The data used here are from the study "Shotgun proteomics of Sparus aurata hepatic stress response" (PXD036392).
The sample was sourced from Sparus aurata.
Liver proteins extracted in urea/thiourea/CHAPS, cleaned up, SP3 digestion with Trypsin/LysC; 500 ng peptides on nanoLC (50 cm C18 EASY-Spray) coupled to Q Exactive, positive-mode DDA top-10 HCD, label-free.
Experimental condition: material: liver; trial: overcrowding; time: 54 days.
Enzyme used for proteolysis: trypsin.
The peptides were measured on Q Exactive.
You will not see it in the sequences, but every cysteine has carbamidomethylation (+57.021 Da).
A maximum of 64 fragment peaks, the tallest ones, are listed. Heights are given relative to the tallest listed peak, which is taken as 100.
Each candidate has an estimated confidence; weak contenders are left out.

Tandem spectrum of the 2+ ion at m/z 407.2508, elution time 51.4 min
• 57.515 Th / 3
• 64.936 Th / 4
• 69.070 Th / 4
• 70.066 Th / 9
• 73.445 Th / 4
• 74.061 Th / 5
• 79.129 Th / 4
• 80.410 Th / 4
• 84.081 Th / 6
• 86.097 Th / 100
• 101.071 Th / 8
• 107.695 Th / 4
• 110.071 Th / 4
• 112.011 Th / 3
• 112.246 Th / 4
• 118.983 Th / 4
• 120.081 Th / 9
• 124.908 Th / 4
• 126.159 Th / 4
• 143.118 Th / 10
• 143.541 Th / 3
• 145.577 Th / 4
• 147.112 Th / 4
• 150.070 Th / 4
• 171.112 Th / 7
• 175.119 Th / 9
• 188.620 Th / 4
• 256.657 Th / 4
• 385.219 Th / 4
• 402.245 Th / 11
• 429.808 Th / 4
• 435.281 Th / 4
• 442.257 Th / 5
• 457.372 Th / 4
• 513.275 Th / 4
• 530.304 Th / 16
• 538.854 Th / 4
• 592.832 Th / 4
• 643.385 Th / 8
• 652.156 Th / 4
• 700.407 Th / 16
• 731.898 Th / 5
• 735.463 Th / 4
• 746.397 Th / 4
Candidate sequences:
  LGLQNLR	firm
PTMs: none; Formula: C35H64N12O10; Share of listed intensity explained: 58%; Backbone bonds with an ion: 5 of 6; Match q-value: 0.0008; Neutral mass: 812.487 Da; Stretches of unproven order: N5-L6
Fragment matches:
m/z 86.10: Imm-L/I
m/z 101.07: Imm-Q
m/z 143.12: a2
m/z 171.11: b2
m/z 175.12: y1
m/z 385.22: y3-NH3
m/z 402.25: y3
m/z 513.28: y4-NH3
m/z 530.30: y4
m/z 643.39: y5
m/z 700.41: y6